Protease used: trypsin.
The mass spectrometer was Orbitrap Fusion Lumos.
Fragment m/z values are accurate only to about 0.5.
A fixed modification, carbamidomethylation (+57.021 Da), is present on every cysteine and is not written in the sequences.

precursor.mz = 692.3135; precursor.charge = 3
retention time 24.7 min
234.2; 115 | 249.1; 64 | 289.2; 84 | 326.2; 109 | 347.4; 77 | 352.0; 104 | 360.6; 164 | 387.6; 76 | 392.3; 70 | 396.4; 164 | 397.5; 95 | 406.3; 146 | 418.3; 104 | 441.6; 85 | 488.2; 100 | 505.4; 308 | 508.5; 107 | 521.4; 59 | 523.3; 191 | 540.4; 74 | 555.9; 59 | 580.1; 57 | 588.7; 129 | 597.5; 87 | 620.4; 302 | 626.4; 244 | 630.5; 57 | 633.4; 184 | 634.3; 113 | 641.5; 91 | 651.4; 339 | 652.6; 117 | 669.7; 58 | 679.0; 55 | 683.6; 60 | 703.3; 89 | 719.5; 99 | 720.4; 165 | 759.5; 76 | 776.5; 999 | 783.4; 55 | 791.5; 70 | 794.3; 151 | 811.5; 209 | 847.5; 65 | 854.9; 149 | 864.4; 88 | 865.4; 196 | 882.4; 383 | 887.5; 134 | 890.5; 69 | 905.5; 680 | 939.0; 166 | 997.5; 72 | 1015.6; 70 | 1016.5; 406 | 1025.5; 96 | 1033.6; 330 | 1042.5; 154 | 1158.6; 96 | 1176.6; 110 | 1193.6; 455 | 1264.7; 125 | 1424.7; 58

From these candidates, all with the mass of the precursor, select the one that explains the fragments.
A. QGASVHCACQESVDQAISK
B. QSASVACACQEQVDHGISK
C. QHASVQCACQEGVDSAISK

QHASVQCACQEGVDSAISK, option C.

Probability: 0.99
Interpreted peaks:
* 234.2 = y2
* 347.4 = y3
* 418.3 = y4
* 505.4 = y5
* 620.4 = y6
* 776.5 = y8
* 1033.6 = y10
* 1193.6 = y11
* 597.5 = y11^2
* 1264.7 = y12
* 1424.7 = y13
* 523.3 = b5
* 651.4 = b6
* 326.2 = b6^2
* 811.5 = b7
* 882.4 = b8
* 441.6 = b8^2
* 1042.5 = b9
* 679.0 = b12^2
* 488.2 = y5-17
* 759.5 = y8-17
* 887.5 = y9-18
* 1015.6 = y10-18
* 1016.5 = y10-17
* 508.5 = y10-18^2
* 1176.6 = y11-17
* 249.1 = b2-17
* 794.3 = b7-17
* 864.4 = b8-18
* 641.5 = b11-18^2
* 783.4 = a7
* 406.3 = b7^2 or b4-18
* 719.5 = y7 or b13-18^2
* 905.5 = y9 or y17^2
* 652.6 = b6 isotope